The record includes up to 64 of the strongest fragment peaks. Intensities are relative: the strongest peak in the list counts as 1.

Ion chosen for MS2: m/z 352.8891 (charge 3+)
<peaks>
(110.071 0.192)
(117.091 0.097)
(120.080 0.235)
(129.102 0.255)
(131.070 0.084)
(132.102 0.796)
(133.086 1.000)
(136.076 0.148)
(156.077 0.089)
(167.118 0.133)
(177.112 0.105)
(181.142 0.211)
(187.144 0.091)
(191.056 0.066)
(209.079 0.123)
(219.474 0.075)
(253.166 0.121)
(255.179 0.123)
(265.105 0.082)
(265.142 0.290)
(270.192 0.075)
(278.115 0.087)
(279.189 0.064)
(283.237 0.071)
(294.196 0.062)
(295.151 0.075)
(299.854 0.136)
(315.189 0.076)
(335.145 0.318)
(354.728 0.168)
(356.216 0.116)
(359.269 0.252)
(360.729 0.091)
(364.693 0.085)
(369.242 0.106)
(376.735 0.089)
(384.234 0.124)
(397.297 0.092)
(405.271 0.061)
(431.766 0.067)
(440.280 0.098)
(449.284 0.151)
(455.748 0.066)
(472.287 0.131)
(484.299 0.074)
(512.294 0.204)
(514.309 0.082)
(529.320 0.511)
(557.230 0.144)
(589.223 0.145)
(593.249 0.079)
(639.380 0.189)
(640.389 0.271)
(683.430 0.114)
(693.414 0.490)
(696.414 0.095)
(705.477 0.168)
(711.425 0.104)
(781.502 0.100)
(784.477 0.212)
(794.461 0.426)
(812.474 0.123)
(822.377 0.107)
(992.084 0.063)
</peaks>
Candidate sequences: {"IRNQKATIL": "99%"}
Mods: none
Formula: C46H85N15O13
Monoisotopic mass: 1055.6451 Da
Mass error: +0.3 ppm
Share of listed intensity explained: 32%
Source protein: Golgin subfamily A member 5 (GOLGA5, Q8TBA6)
Residues: 70-78
Observed mass: 1055.645 Da
Order not shown by the fragments: none
Peak annotations: 132.102 (y1+), 693.414 (b6-H2O+), 794.461 (b7-H2O+), 640.389 (b5+), 784.477 (a7+), 512.294 (b4+), 472.287 (y8++), 384.234 (b3+), 812.474 (b7+), 253.166 (b2-NH3+), 356.216 (b6++), 683.430 (a6+), 711.425 (b6+), 270.192 (b2+), 484.299 (a4+)

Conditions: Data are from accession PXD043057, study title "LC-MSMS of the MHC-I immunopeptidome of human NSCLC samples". Sample: Homo sapiens. Experimental condition: material: lung tumor tissue; clinical group: non-small cell lung carcinoma; extract: MHC class I immunoprecipitation (W6/32), eluted peptides. Take into account that no protease digestion was applied to these peptides. Recorded on orbitrap.